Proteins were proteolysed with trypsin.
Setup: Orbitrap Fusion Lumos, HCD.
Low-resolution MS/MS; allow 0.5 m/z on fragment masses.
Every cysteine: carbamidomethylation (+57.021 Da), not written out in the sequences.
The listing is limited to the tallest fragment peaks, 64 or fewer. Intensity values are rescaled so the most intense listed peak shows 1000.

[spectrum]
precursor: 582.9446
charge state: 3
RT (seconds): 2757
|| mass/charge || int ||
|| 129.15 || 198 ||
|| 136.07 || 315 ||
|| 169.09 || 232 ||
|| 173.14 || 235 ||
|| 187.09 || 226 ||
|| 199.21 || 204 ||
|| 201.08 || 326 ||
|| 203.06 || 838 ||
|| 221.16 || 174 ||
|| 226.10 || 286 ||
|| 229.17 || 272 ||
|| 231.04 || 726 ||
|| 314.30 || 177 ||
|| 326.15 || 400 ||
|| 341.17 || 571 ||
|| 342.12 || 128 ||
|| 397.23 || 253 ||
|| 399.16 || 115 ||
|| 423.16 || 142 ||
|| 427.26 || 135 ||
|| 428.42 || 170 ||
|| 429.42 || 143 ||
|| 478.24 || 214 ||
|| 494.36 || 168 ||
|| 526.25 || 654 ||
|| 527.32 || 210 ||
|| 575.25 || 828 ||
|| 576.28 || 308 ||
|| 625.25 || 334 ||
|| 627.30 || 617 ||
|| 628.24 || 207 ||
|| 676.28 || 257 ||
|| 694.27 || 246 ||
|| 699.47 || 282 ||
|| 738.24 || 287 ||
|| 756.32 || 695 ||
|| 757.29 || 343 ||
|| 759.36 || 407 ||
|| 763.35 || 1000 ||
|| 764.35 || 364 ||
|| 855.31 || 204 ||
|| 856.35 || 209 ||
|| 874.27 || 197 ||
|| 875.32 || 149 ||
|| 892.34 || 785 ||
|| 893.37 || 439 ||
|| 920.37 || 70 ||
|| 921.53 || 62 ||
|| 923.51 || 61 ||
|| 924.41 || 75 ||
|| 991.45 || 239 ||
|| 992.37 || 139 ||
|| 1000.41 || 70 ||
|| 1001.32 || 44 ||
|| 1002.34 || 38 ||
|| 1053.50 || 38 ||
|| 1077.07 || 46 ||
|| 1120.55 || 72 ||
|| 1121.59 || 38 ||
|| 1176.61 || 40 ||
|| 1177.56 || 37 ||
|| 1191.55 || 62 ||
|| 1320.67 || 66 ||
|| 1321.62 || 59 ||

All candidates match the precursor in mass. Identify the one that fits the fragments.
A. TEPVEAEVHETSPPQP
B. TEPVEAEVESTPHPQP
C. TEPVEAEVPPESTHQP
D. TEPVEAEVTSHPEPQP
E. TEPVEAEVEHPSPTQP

TEPVEAEVESTPHPQP, listed as B.

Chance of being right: 99%
Identified fragments: {"a2": 203.06, "y2-18": 226.10, "b2": 231.04, "b6^2+": 314.30, "y3": 341.17, "a4": 399.16, "b4": 427.26, "b8^2+": 428.42, "y4": 478.24, "y5": 575.25, "y5 M+1": 576.28, "b6": 627.30, "b6 M+1": 628.24, "y6": 676.28, "b7-18": 738.24, "b7": 756.32, "b7 M+1": 757.29, "y14^2+": 759.36, "y7": 763.35, "y7 M+1": 764.35, "b8": 855.31, "y8": 892.34, "y8 M+1": 893.37, "y9": 991.45, "y9 M+1": 992.37, "b10-18": 1053.50, "y10": 1120.55, "y10 M+1": 1121.59, "y11": 1191.55, "y12": 1320.67, "y12 M+1": 1321.62}